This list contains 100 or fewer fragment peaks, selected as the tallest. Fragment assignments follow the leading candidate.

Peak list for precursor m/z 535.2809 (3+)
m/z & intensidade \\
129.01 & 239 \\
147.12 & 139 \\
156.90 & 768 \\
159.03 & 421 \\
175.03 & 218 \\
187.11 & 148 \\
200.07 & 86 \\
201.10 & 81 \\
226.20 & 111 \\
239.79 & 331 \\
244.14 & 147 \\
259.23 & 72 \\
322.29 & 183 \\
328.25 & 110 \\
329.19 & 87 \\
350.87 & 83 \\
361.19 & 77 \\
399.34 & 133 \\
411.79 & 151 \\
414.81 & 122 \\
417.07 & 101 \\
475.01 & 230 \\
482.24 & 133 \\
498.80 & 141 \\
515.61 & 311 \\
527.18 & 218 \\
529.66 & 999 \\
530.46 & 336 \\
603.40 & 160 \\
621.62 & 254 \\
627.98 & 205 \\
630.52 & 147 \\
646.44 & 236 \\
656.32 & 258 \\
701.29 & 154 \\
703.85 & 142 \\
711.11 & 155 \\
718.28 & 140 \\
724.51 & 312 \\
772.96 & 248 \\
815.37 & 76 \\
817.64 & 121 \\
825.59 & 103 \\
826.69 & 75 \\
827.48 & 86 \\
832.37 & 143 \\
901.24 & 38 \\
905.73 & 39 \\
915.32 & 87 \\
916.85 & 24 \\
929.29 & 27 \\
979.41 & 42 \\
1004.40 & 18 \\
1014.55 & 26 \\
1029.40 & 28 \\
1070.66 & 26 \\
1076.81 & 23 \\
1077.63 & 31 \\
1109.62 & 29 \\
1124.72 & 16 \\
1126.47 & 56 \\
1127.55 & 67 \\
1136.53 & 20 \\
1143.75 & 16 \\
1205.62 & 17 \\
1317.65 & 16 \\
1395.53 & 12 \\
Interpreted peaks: 129.01 = a1; 156.90 = y1-H2O; 175.03 = y1; 200.07 = b3^2+; 239.79 = y3^2+; 322.29 = y2; 399.34 = b3; 475.01 = y7^2+; 527.18 = b4; 529.66 = parent-H2O^3+; 603.40 = y9^2+; 656.32 = b5; 718.28 = y5-NH3; 724.51 = y11^2+; 832.37 = y6-NH3; 979.41 = b8-H2O; 1077.63 = y8; 1109.62 = b9-NH3; 1126.47 = b9; 1205.62 = y9
ID: RLEQEVNQERFR (0.99)
Calculated monoisotopic mass: 1602.8227 Da; Precursor error: -1.1 ppm; Explained intensity: 47%; Backbone bonds with an ion: 7 of 11; From protein: Breakpoint cluster region protein (Bcr, Q6PAJ1)

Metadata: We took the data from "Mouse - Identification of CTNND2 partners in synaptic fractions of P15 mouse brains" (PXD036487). The sample analysed here came from Mus musculus. Recorded for this sample: strain: Swiss; material: brain synaptic membrane fraction; time: postnatal day 15. The proteins were cleaved with trypsin. Acquisition: HCD on Orbitrap Fusion. Fragment masses are of low resolution, good to about 0.5 m/z.